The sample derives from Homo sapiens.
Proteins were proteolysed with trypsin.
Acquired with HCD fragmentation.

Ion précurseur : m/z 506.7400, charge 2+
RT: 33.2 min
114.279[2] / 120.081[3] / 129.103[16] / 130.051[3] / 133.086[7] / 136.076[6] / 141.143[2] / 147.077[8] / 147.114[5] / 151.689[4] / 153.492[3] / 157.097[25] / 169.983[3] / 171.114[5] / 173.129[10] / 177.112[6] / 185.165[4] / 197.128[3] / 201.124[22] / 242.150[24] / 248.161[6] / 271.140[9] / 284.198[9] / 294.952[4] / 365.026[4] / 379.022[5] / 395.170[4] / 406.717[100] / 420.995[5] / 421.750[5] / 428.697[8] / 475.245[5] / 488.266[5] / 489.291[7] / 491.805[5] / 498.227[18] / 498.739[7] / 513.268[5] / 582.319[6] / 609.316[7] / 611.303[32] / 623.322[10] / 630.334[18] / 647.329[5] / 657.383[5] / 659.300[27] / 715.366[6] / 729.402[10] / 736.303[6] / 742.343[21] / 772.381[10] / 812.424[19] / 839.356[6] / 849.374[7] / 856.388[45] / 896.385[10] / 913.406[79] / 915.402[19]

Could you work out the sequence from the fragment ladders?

The precursor, m/z 506.7400 with charge state 2+, has neutral mass 1011.465 Da.

The y ladder begins at 19.018 (water plus a proton) and is read from the C-terminus:
y1 147.114: +128.096 = K
y2 248.161: +101.047 = T
y 611.303: +363.142 = a stretch that the mass alone does not identify
y 742.343: +131.040 = M
y 856.388: +114.045 = N
y 913.406: +57.018 = G
From the final y ion to the whole peptide (MH+): 99.07 = V

b series from the N-terminal end, starting value H+ (1.007):
b 157.097: +156.090 = tentatively R, or G + V, order unknown
b 271.140: +114.043 = N

Sequence with mass gaps: VGNM(363.142 Da)TK.

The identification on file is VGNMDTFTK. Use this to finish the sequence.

363.142: DTF, 363.143 by calculation
Whole peptide: calculated 1011.470 Da, measured 1011.465.

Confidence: high
Fragment annotation: 913.406 (y8), 856.388 (y7), 611.303 (y5), 157.097 (b2), 742.343 (y6), 498.227 (precursor-NH3++), 129.103 (a2), 896.385 (y8-NH3), 271.140 (b3), 428.697 (y7++), 248.161 (y2), 839.356 (y7-NH3), 147.114 (y1), 120.081 (imm. F)